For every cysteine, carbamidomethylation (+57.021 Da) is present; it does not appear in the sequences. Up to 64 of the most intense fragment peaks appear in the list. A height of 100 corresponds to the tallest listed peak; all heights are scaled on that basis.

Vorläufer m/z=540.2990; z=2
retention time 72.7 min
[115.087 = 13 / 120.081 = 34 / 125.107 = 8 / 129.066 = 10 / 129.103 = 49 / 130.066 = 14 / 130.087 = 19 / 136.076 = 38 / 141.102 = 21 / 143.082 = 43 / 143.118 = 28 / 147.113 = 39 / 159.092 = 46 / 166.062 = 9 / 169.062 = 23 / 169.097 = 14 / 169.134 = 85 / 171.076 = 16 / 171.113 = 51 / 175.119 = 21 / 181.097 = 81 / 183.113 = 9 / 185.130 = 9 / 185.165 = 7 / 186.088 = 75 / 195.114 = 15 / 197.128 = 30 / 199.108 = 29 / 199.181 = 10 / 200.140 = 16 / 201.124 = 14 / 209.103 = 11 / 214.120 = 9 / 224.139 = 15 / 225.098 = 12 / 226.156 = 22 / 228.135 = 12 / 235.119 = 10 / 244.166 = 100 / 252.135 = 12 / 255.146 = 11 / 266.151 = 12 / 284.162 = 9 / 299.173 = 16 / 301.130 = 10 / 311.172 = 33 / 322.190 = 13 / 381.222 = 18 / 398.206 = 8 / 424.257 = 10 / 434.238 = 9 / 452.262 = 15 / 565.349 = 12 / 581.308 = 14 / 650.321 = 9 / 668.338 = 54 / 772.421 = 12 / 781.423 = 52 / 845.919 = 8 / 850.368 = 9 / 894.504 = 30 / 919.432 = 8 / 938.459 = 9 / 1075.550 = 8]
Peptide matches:
1. GQILSFASTR, probability 0.90
Mods: none
Formula: C47H78N14O15
Monoisotopic mass: 1078.5771 Da
Bond coverage: 6 of 9
Source protein: Activator 1 subunit 5 (692838, Q2F659)
Location: 93-102
Taxon: Bombyx mori
Observed mass: 1078.583 Da
Order not shown by the fragments: G1-Q2, A7-T9
Ions assigned:
- 186.088: b2
- 668.338: y6
- 781.423: y7
- 120.081: imm(F)
- 894.504: y8
- 169.062: b2-NH3
- 175.119: y1
- 299.173: b3
- 581.308: y5
- 434.238: y4
- 650.321: y6-H2O

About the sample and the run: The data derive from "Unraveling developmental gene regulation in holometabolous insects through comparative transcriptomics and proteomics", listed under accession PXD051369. The sample was taken from Bombyx mori. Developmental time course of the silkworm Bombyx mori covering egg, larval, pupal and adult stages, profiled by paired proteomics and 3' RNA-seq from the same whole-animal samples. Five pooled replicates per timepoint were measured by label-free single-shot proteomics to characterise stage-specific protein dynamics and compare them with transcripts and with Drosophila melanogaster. Digestion of the proteins employed trypsin. The spectra come from Orbitrap Exploris 480, and fragmentation was by HCD.